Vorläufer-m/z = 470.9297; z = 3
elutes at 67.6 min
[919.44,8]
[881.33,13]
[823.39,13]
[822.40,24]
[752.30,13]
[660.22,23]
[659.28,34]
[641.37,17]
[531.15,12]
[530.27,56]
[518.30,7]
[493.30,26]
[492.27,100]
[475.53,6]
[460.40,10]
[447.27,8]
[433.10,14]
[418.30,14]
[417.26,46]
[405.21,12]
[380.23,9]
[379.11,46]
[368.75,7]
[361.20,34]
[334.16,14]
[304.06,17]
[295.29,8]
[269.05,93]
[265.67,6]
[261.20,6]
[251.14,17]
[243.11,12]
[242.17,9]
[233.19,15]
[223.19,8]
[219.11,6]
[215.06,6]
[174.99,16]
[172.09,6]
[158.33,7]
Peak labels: 174.99 = y(1), 251.14 = b(2), 265.67 = y(4)++, 295.29 = b(5)++, 304.06 = y(2), 361.20 = b(3)-H2O, 379.11 = b(3), 380.23 = b(3) isotope, 417.26 = y(3), 418.30 = y(3) isotope, 460.40 = y(7)++, 492.27 = b(4), 493.30 = b(4) isotope, 530.27 = y(4), 531.15 = y(4) isotope, 659.28 = y(5), 752.30 = b(6), 822.40 = y(6), 823.39 = y(6) isotope, 881.33 = b(7), 919.44 = y(7)
Proposed peptide: HIQLPYEIIER
Estimated confidence: 0.99
Alternatives: nothing close
Modifications: none
Precursor mass error: +0.4 ppm
Explained intensity: 65%
Protein's organism: Filifactor alocis
Order not shown by the fragments: H1-I2

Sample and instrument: In terms of species, the sample is from Filifactor alocis. Sample conditions: material: cells; medium: fastidious anaerobe agar; time: 3 days; extract: tryptic digest (PreOmics iST). Peptides were generated by digestion with trypsin. MS/MS on Orbitrap Fusion, fragmentation by HCD. MS2 resolution: low (0.5 m/z tolerance).